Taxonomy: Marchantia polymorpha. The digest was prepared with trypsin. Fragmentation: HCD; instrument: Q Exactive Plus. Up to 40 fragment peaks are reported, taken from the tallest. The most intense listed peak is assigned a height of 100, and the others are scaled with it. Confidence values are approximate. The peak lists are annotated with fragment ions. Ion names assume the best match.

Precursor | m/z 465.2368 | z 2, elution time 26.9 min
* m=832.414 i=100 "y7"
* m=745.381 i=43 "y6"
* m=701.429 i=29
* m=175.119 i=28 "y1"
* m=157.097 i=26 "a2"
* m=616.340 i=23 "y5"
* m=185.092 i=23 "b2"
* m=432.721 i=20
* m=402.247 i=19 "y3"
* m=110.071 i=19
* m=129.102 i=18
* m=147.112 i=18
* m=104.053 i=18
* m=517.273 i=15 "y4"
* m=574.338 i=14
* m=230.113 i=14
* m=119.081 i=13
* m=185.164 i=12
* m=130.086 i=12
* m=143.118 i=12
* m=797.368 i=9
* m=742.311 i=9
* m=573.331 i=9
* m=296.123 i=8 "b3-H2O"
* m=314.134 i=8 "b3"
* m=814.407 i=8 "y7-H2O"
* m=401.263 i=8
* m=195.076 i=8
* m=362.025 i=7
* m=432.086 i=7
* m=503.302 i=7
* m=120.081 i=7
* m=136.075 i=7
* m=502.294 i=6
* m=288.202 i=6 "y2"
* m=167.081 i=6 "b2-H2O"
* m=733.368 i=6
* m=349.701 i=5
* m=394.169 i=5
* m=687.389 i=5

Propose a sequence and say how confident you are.
PSEVDNLR (prob. 0.99)

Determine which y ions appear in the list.
y1, y2, y3, y4, y5, y6 and y7.

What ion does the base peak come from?
The ion y7 gives the peak at m/z 832.414; it corresponds to the last 7 residues (SEVDNLR), charge 1+.

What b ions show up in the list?
b2 and b3.